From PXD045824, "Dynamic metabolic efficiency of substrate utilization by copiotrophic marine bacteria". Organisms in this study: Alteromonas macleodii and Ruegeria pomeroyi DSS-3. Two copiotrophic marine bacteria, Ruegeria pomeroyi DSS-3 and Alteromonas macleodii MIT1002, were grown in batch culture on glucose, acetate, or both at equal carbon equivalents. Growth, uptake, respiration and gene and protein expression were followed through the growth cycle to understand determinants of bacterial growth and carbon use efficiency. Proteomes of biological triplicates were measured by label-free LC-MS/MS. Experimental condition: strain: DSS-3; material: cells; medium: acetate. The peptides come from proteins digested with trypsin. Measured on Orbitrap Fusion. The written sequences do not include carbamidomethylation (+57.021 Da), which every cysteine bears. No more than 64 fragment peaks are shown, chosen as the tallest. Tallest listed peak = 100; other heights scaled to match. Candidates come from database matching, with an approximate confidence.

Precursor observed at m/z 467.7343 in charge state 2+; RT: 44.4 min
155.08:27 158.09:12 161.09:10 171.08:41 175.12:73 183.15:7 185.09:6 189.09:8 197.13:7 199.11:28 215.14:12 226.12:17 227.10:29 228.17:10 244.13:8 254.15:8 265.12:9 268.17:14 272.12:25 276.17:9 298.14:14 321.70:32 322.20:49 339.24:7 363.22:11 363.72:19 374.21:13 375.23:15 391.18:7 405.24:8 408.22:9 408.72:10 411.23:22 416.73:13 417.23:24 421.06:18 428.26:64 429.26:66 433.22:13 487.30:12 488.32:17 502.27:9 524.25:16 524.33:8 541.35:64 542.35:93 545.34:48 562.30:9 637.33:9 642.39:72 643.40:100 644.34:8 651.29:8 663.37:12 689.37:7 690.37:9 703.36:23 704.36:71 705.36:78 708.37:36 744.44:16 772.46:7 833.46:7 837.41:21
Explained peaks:
y1-NH3	158.09
y1	175.12
a2	199.11
b2	227.10
b3	298.14
y4	524.25
y5	637.33
y6	708.37
y7	837.41
Top candidate: PEAIGYER
Est. probability: 99%
Next best: none
Mods: none; Molecular formula: C41H63N11O14; Precursor mass error: -1.7 ppm; Intensity explained: 16%; Bonds covered: 5 of 7; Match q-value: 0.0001; Protein: Enoyl-CoA hydratase/isomerase/3-hydroxyacyl-CoA dehydrogenase (SPO0772, Q5LVD0); Residues: 2-9
Probably co-isolated: STTPGLVTR (2+, m/z 466.26): b2 189.09, y2 276.17, y3 375.23, y4 488.32, y5 545.34, y6 642.39